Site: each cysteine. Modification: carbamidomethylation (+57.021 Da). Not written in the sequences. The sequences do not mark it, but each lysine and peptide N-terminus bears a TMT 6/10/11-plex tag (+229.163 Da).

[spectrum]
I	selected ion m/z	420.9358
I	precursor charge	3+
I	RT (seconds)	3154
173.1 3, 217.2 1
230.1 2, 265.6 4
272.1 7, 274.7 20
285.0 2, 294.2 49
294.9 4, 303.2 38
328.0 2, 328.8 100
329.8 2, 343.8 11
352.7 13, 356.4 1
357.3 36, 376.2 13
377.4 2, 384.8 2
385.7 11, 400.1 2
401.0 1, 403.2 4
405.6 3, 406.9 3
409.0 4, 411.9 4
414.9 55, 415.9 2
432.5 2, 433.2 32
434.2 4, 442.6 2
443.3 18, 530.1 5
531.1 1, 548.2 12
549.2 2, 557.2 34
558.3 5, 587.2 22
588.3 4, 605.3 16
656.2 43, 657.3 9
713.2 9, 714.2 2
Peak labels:
274.7	y3++
294.2	y4-H2O++
303.2	y4++
328.8	b4++
343.8	y5-H2O++
352.7	y5++
357.3	b5++
376.2	y1
377.4	y1 iso1
400.1	y6-H2O++
405.6	b6-H2O++
409.0	y6++
433.2	y2
443.3	b7++
530.1	y3-H2O
531.1	y3-H2O iso1
548.2	y3
549.2	y3 iso1
557.2	b3
558.3	b3 iso1
587.2	y4-H2O
588.3	y4-H2O iso1
605.3	y4
656.2	b4
657.3	b4 iso1
713.2	b5
714.2	b5 iso1
Call: LTIVGDGK (0.99)
Chemical formula: C51[13C]8H103N11[15N]2O16
Explained intensity: 81%
Bonds covered: 6 of 7
Source protein: Glutamate receptor 2 (Gria2, P23819)
Location: 463-470
Protein's organism: Mus musculus

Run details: The sample comes from Mus musculus. The digest was prepared with trypsin. The experiment used CID for fragmentation. Fragment tolerance: 0.5 m/z.